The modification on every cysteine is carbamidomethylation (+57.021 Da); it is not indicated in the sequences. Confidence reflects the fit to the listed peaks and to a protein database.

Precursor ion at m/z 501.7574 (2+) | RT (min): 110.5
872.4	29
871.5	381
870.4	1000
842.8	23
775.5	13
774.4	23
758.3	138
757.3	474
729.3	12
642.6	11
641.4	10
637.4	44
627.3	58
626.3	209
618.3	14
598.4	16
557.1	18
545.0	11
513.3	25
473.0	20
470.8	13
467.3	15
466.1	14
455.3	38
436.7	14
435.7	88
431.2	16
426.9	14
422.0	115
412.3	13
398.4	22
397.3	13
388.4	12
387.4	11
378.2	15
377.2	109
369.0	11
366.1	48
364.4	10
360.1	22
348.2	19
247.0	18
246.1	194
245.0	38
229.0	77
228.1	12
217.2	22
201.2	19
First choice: DIHFLMLN
Estimated confidence: firm
Formula: C46H71N11O12S | Bonds covered: 6 of 7 | Protein's organism: Schizosaccharomyces pombe | Residues whose order the peaks leave open: D1-I2
Peak annotations: {"246.1": "y(2)", "377.2": "y(3)", "637.4": "y(5)", "774.4": "y(6)", "366.1": "b(3)", "513.3": "b(4)", "626.3": "b(5)", "757.3": "b(6)", "870.4": "b(7)", "360.1": "y(3)-NH3", "378.2": "y(3) M+1", "627.3": "b(5) M+1", "758.3": "b(6) M+1", "775.5": "y(6) M+1", "871.5": "b(7) M+1"}

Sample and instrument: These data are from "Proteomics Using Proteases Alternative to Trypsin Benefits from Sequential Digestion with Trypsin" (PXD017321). Species: Schizosaccharomyces pombe OY26. Experimental condition: strain: oy26; material: whole cell lysate; extract: in-gel digest with AspN. Protease for the digest: Asp-N. Data were collected with CID fragmentation on LTQ Orbitrap Elite. Fragments were measured at unit resolution, so match them within 0.5 m/z.